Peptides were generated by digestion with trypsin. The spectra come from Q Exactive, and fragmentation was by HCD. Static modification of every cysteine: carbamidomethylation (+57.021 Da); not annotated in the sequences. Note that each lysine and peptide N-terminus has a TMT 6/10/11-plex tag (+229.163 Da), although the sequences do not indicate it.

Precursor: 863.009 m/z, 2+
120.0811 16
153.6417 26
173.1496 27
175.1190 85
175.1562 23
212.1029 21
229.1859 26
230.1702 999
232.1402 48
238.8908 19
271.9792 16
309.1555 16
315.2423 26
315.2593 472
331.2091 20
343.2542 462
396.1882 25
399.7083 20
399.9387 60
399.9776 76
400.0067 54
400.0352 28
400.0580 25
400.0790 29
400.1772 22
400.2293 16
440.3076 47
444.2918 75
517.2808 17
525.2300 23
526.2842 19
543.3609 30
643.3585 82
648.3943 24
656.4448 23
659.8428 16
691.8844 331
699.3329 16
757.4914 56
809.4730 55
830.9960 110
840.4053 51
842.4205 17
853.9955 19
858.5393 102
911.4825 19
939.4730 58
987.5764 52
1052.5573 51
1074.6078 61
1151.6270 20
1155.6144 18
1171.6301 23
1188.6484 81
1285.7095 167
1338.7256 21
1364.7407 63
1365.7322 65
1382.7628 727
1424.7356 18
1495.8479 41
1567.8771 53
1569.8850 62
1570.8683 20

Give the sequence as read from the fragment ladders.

The precursor ion at m/z 863.009 carries charge 2+, so its neutral mass is 1724.003 Da.

In the y series, reading runs from the C-terminus and begins at water plus a proton (19.018):
y1 175.1190: +156.1012 = R
y2 232.1402: +57.0212 = G
y3 331.2091: +99.0689 = V
y4 444.2918: +113.0827 = L/I
y5 543.3609: +99.0691 = V
y6 656.4448: +113.0839 = L/I
y7 757.4914: +101.0466 = T
y8 858.5393: +101.0479 = T
y9 987.5764: +129.0371 = E
y10 1074.6078: +87.0314 = S
y11 1188.6484: +114.0406 = N
y12 1285.7095: +97.0611 = P
y13 1382.7628: +97.0533 = P
Intact peptide (MH+) less the final y ion: 342.25 = L/I with the terminal +229.16

b fragments, read from the N-terminus, starting with one proton (1.007):
b1 343.2542: +342.2469 = L/I with the terminal +229.16
b2 440.3076: +97.0534 = P

Calculated mass 1724.004 Da; matched peptide IPPNSETTLVLVGR. Note that the steps do not separate L from I.

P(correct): 0.99
Ions assigned:
- 175.1190: y1
- 232.1402: y2
- 331.2091: y3
- 444.2918: y4
- 543.3609: y5
- 656.4448: y6
- 757.4914: y7
- 858.5393: y8
- 987.5764: y9
- 1074.6078: y10
- 1188.6484: y11
- 1285.7095: y12
- 643.3585: y12(2+)
- 1382.7628: y13
- 691.8844: y13(2+)
- 343.2542: b1
- 440.3076: b2
- 1171.6301: y11-NH3
- 1364.7407: y13-H2O
- 1365.7322: y13-NH3
- 315.2593: a1
- 853.9955: p-H2O(2+)
- 212.1029: internal PN
- 309.1555: internal PPN
- 396.1882: internal PPNS
- 525.2300: internal PPNSE
- 230.1702: whole tag